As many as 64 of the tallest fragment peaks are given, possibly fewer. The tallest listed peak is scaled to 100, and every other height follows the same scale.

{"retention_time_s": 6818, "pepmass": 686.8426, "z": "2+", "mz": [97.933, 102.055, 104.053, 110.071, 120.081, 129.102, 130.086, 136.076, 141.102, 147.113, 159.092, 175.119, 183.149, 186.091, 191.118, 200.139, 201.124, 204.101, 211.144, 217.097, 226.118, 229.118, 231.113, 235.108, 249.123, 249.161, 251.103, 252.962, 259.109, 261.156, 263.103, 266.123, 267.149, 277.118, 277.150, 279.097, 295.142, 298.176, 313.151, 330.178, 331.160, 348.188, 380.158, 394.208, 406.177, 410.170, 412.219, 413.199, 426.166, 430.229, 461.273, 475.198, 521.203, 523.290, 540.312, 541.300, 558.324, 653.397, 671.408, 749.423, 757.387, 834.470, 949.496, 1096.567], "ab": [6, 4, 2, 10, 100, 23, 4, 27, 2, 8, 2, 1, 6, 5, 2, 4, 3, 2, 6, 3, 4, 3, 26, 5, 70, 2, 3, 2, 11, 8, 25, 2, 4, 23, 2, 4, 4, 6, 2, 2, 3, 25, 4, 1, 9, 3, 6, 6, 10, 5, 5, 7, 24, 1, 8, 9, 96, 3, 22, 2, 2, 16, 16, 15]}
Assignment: EFFDYLPLSNK
Reliability: 99%
Modified residues: none | Elemental formula: C66H93N13O19 | Error: -0.3 ppm | Matched intensity: 85% | Bonds covered: 9 of 10
Identified fragments: {"120.081": "imm(F)", "558.324": "y5", "249.123": "a2", "136.076": "imm(Y)", "348.188": "y3", "263.103": "int. FD", "521.203": "b4-H2O", "129.102": "y1-H2O", "277.118": "b2", "671.408": "y6", "949.496": "y8", "834.470": "y7", "1096.567": "y9", "259.109": "b2-H2O", "426.166": "int. FDY", "541.300": "y5-NH3", "406.177": "b3-H2O", "261.156": "y2", "540.312": "y5-H2O", "147.113": "y1", "211.144": "int. LP", "183.149": "int. LP-CO", "298.176": "int. PLS", "412.219": "int. PLSN", "461.273": "y4", "235.108": "int. FD-CO", "102.055": "a1", "279.097": "int. DY", "267.149": "int. FF-CO", "130.086": "y1-NH3", "295.142": "int. FF", "653.397": "y6-H2O", "251.103": "int. DY-CO", "201.124": "int. LS", "410.170": "int. FFD", "331.160": "y3-NH3", "330.178": "y3-H2O"}

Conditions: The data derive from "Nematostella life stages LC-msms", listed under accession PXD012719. The sample originates from Nematostella vectensis. Digestion was done with trypsin. Fragmentation by HCD; spectra measured on Q Exactive.